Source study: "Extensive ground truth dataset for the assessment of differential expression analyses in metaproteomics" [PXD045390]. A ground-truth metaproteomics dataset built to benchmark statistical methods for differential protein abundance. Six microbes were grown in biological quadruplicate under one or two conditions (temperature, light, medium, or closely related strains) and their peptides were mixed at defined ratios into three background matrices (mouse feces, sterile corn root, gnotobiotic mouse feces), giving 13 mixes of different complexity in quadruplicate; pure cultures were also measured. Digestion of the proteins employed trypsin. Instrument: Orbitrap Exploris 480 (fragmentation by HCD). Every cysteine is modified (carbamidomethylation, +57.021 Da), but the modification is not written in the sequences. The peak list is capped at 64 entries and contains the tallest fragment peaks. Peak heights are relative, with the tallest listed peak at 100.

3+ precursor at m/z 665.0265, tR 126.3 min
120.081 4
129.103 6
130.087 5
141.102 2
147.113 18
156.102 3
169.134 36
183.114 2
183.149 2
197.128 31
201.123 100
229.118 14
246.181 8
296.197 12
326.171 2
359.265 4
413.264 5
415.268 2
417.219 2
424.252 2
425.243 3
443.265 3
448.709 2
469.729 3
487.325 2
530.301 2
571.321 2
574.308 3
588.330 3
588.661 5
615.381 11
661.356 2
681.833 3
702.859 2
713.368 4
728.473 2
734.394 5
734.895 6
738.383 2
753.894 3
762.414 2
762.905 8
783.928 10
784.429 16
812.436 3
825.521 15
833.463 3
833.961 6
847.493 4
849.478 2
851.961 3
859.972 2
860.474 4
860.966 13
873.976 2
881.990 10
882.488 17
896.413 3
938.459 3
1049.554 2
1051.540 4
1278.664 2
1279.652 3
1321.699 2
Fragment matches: 147.11: y1+ +K; 246.18: y2+ +V; 359.27: y3+ +L; 487.33: y4+ +Q; 615.38: y6+ +GA; 728.47: y7+ +L; 825.52: y8+ +P; 413.26: y8++; 1051.54: y10+ +SD[Cation:Al]; 229.12: b2+ +DI; 326.17: b3+ +P; 425.24: b4+ +V; 129.10: y1-H2O+; 130.09: y1-NH3+; 873.98: y17-H2O++; 201.12: a2+; 169.13: PV-CO internal; 197.13: PV internal; 296.20: PVV internal; 443.27: PVVF internal; 120.08: imm F
Potential peptides:
1. DIPVVFTAVSDPLGAQLVK and an aluminium ion in place of three protons (+23.958 Da), position not fixed by the fragments, 0.90
Observed mass: 1992.058 Da